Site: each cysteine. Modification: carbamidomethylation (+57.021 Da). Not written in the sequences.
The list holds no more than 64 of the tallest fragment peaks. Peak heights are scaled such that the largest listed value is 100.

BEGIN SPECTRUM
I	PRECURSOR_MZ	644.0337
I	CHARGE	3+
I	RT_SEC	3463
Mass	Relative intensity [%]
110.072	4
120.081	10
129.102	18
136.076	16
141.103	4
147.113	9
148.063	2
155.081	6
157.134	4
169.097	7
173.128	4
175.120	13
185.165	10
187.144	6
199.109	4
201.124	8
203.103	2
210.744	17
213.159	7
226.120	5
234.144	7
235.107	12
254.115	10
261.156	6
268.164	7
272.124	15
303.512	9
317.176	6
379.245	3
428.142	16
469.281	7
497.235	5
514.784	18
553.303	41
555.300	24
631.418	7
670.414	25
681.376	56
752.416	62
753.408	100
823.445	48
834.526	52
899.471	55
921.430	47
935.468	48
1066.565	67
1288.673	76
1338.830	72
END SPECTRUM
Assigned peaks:
- y1 +R, 175.120
- y7, 681.376
- y8 +A, 752.416
- y9 +A, 823.445
- y12 +AAT, 1066.565
- b2 +IV, 213.159
- a2, 185.165
- PSS-18 internal, 254.115
- VPA internal, 268.164
- PSS internal, 272.124
- immonium H, 110.072
Sequences that fit:
1. IVPAPSSLVAATAAGAAGLHR (90%)
Modified residues: none
Share of listed intensity explained: 28%
Cleavages seen: 6 of 20
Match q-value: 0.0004
Source protein: Uncharacterized protein (CHLRE_08g377200v5, A0A2K3DHS8)
Protein positions: 1839-1859
Taxon: Chlamydomonas reinhardtii
Observed mass: 1929.079 Da

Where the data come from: The sample was sourced from Chlamydomonas reinhardtii. The sample: material: cells, membrane-enriched pellet; treatment: control (UV-B blocked); time: 16 h; medium: High Salt Medium. Digestion protease: trypsin. The mass spectrometer was Q Exactive HF.